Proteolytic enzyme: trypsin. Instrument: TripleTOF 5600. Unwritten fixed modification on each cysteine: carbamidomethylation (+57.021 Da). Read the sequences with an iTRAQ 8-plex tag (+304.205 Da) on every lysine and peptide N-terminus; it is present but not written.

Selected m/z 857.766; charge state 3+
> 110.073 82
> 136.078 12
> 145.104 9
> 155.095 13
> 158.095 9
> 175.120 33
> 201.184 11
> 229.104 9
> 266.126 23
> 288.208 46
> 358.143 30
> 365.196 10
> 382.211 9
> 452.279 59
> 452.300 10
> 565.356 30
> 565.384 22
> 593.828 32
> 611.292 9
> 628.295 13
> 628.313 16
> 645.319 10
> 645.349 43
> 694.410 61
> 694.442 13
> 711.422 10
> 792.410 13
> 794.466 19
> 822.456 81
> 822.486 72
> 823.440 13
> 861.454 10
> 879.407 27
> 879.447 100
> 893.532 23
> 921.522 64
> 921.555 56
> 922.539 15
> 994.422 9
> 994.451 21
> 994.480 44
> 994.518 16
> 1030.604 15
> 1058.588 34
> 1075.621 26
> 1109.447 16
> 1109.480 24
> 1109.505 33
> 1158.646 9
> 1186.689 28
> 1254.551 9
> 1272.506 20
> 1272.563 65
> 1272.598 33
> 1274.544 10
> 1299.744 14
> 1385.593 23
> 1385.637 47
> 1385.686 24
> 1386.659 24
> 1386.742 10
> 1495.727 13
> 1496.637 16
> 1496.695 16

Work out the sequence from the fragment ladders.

With a charge of 3+, the precursor at m/z 857.766 amounts to 2570.276 Da as a neutral molecule.

y series, read from the C-terminus, beginning at water plus a proton (19.018):
y1 175.120: +156.102 = R
y2 288.208: +113.088 = L/I
y(n) 645.349: +357.141 = an open gap
y(n) 792.410: +147.061 = F
y(n) 879.447: +87.037 = S
y(n) 994.480: +115.033 = D
y(n) 1109.505: +115.025 = D
y(n) 1272.563: +163.058 = Y
y(n) 1385.637: +113.074 = L/I
From the last y ion up to MH+: 1185.65 = an open gap

b-ion series, N-terminus onward, starting at 1.007 (a proton):
b1 452.279: +451.272 = F with the terminal +304.21
b2 565.356: +113.077 = L/I
b3 694.410: +129.054 = E
b4 822.456: +128.046 = Q
b5 921.522: +99.066 = V
b6 1058.588: +137.066 = H
b8 1299.744: +241.156 = possibly L/I + Q

Between the cleavages of b 1058.588 and y 1385.637, by the precursor mass: 128.07 = Q

What the steps support is FLEQVHQLYDDSF<gap 357.141>LR; they leave the rest open. I and L are not distinguished.

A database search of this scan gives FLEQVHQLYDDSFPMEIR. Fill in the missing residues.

357.141 Da is PME, whose residues add up to 357.136.
The peptide's calculated mass is 2570.278 Da.

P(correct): 99%
Peak labels:
y(7) 879.447
H immonium 110.073
b(4) 822.456
y(10) 1272.563
b(5) 921.522
b(3) 694.410
b(1) 452.279
y(11) 1385.637
y(2) 288.208
y(8) 994.480
y(5) 645.349
b(6) 1058.588
y(1) 175.120
y(9) 1109.505
b(7)++ 593.828
internal PME 358.143
b(2) 565.356
internal HQ 266.126
y(5)-NH3 628.313
y(12)-NH3 1496.695
a(6) 1030.604
b(8) 1299.744
y(6) 792.410
Y immonium 136.078
internal QVH 365.196
y(10)-H2O 1254.551
y(1)-NH3 158.095